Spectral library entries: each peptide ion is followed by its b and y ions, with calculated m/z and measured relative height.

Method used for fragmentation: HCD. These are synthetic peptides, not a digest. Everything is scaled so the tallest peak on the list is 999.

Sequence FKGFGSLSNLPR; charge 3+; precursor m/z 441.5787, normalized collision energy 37
136.589	28	y2²⁺
175.119	304	y1
193.132	16	y3²⁺
272.172	662	y2
276.171	60	b2
333.192	43	b3
385.256	327	y3
480.261	9	b4
499.299	550	y4
537.282	24	b5
586.331	999	y5
588.330	22	y11²⁺
624.314	145	b6
699.415	50	y6
737.398	20	b7
843.468	9	y8
938.473	14	b9

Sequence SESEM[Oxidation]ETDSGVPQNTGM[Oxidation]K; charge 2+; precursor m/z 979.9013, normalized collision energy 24
147.113	5	y1
217.082	10	b2
294.148	6	y2
304.114	4	b3
351.170	44	y3
433.157	8	b4
452.217	38	y4
566.260	51	y5
580.192	23	b5
694.319	9	y6
709.234	48	b6
763.827	23	y14²⁺
791.372	999	y7
810.282	24	b7
871.864	35	y16²⁺
890.440	26	y8
925.309	51	b8
947.461	56	y9
1012.341	36	b9
1034.494	66	y10
1069.363	48	b10
1149.521	64	y11
1168.431	297	b11
1250.568	64	y12
1379.611	36	y13
1393.542	14	b13
1507.585	9	b14
1526.646	16	y14
1608.633	8	b15
1812.690	7	b17

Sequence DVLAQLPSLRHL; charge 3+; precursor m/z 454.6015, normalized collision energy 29
132.102	18	y1
215.103	333	b2
269.161	30	y2
313.193	499	y5²⁺
328.187	63	b3
361.719	199	y6²⁺
399.224	19	b4
418.261	105	y7²⁺
425.262	31	y3
482.290	87	y8²⁺
517.809	263	y9²⁺
527.282	5	b5
538.346	21	y4
574.351	310	y10²⁺
625.378	63	y5
640.366	3	b6
722.431	999	y6
835.515	156	y7
963.573	27	y8
1034.611	9	y9

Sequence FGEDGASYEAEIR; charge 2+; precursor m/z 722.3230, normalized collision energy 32
175.119	523	y1
205.097	457	b2
288.203	285	y2
334.140	245	b3
417.246	104	y3
449.167	183	b4
488.283	290	y4
617.325	302	y5
780.389	428	y6
867.421	999	y7
938.458	275	y8
995.479	650	y9
1110.506	430	y10
1239.549	104	y11
1296.570	171	y12

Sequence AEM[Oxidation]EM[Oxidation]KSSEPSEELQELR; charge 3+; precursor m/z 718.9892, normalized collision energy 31
175.119	207	y1
201.087	290	b2
288.203	289	y2
329.698	18	y5²⁺
348.122	103	b3
394.219	21	y6²⁺
417.246	232	y3
477.165	71	b4
545.304	563	y4
550.783	999	y9²⁺
624.200	107	b5
658.388	582	y5
752.295	31	b6
766.384	27	y13²⁺
787.431	608	y6
839.327	65	b7
916.473	519	y7
926.359	77	b8
977.940	134	y16²⁺
1003.505	651	y8
1055.402	494	b9
1100.558	914	y9
1229.601	33	y10
1316.633	29	y11
1403.665	35	y12

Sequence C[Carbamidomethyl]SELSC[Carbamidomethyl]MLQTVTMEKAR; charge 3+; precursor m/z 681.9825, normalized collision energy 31
175.119	258	y1
246.156	140	y2
248.070	584	b2
368.195	128	y6²⁺
374.251	187	y3
377.113	619	b3
468.253	64	y8²⁺
490.197	169	b4
503.294	135	y4
532.282	103	y9²⁺
588.824	118	y10²⁺
634.334	251	y5
654.344	152	y11²⁺
734.359	216	y12²⁺
735.382	999	y6
737.259	53	b6
777.875	637	y13²⁺
834.450	729	y7
868.300	155	b7
898.939	174	y15²⁺
935.498	905	y8
942.455	104	y16²⁺
1063.556	634	y9
1176.641	259	y10
1307.681	46	y11

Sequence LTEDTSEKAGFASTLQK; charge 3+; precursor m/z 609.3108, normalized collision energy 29
147.113	144	y1
215.139	319	b2
275.171	101	y2
388.255	51	y3
459.209	31	b4
489.303	49	y4
525.801	62	y10²⁺
560.256	27	b5
576.335	162	y5
590.322	73	y11²⁺
633.838	130	y12²⁺
647.372	147	y6
684.362	307	y13²⁺
741.875	480	y14²⁺
776.380	33	b15²⁺
794.441	60	y7
806.397	999	y15²⁺
840.410	40	b16²⁺
851.462	212	y8
856.921	786	y16²⁺
922.499	210	y9
1050.594	59	y10
1179.637	21	y11
1266.669	15	y12
1337.622	21	b13

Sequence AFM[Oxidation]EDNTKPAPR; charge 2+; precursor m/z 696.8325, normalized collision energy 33
175.119	137	y1
219.113	114	b2
272.172	172	y2
440.262	999	y4
568.357	150	y5
587.780	358	y10²⁺
661.314	166	y11²⁺
669.404	168	y6
783.447	298	y7
898.474	217	y8
1027.517	282	y9
1174.552	172	y10

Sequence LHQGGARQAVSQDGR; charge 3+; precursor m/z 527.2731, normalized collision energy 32
175.119	10	y1
232.140	175	y2
251.150	369	b2
379.209	70	b3
460.246	9	b9²⁺
509.781	17	b10²⁺
562.258	39	y5
572.794	17	y11²⁺
601.305	341	y12²⁺
665.335	999	y13²⁺
674.839	45	b13²⁺
733.864	42	y14²⁺

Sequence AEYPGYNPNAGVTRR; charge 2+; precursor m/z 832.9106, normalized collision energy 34
175.119	574	y1
201.087	439	b2
364.150	108	b3
435.749	234	y8²⁺
492.770	78	y9²⁺
574.302	113	y10²⁺
651.339	951	y12²⁺
659.395	80	y6
732.871	999	y13²⁺
797.392	67	y14²⁺
870.490	170	y8
984.533	83	y9
1301.671	125	y12

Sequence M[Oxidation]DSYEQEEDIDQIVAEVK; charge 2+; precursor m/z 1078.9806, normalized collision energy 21
147.113	145	y1
246.181	411	y2
263.070	293	b2
350.102	232	b3
375.224	389	y3
446.261	999	y4
513.165	206	b4
545.329	743	y5
642.208	519	b5
658.413	222	y6
758.380	37	y13²⁺
770.266	350	b6
786.472	193	y7
822.902	25	y14²⁺
899.309	382	b7
901.499	639	y8
904.433	63	y15²⁺
947.949	137	y16²⁺
1005.463	14	y17²⁺
1014.583	229	y9
1028.351	231	b8
1129.610	443	y10
1143.378	164	b9
1256.462	229	b10
1258.652	464	y11
1371.489	109	b11
1387.695	420	y12
1515.754	351	y13
1612.632	198	b13
1644.796	243	y14
1711.700	199	b14
1782.737	75	b15
1807.860	78	y15
1894.892	45	y16
1911.780	58	b16

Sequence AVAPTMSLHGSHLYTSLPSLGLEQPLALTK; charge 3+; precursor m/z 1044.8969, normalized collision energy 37
147.113	95	y1
171.113	999	b2
242.150	197	b3
248.160	205	y2
339.203	64	b4
361.245	160	y3
432.282	222	y4
545.366	43	y5
571.291	21	b6
595.293	122	b12²⁺
642.419	834	y6
651.835	103	b13²⁺
658.323	28	b7
683.901	33	y13²⁺
733.366	140	b14²⁺
770.477	76	y7
783.890	30	b15²⁺
827.406	20	b16²⁺
899.520	181	y8
908.466	60	b9
965.487	64	b10
975.991	17	b19²⁺
1012.604	45	y9
1052.519	51	b11
1069.625	226	y10
1182.709	61	y11
1189.578	73	b12
1269.741	73	y12
1302.662	61	b13
1366.794	411	y13
1465.726	62	b14
1766.889	14	b17

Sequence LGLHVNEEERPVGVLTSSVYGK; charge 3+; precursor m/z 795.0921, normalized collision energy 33
147.113	72	y1
171.113	42	b2
204.134	25	y2
382.208	25	b7²⁺
421.256	137	b4
446.730	89	b8²⁺
505.779	120	y10²⁺
511.251	212	b9²⁺
520.324	176	b5
555.314	33	y11²⁺
634.367	113	b6
637.828	260	b11²⁺
681.891	127	y13²⁺
687.362	81	b12²⁺
763.410	142	b7
875.455	42	y16²⁺
892.452	298	b8
932.476	38	y17²⁺
1010.552	744	y10
1021.495	999	b9
1109.620	134	y11
1274.649	330	b11
1362.774	136	y13
1373.717	154	b12

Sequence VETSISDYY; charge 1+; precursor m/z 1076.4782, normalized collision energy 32
182.081	47	y1
229.118	999	b2
330.166	262	b3
345.145	177	y2
417.198	171	b4
530.282	49	b5
547.203	26	y4
617.314	21	b6
660.288	20	y5
732.341	27	b7